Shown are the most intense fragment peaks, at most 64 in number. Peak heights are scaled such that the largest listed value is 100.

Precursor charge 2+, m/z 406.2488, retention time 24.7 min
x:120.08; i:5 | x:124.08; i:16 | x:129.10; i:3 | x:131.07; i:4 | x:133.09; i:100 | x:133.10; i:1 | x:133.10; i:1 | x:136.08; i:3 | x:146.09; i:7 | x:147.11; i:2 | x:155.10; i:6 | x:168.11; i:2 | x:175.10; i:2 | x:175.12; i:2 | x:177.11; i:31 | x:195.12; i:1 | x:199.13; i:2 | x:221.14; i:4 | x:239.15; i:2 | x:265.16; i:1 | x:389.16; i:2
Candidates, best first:
* KGPTRPR	0.90
Calculated mass: 810.4824 Da | Matched intensity: 2% | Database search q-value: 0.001
Fragment ions:
ion	m/z
y1	175.12
y4^2	265.16

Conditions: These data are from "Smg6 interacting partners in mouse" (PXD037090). The biological material was derived from Mus musculus. Experimental condition: material: chromatoid body from testis; genotype: Smg6 germ-cell conditional knockout (Ngn3-Cre); extract: DDX4 immunoprecipitation (chromatoid body isolation). Cleaved with trypsin. Spectra from LTQ Orbitrap Elite, fragmentation method HCD.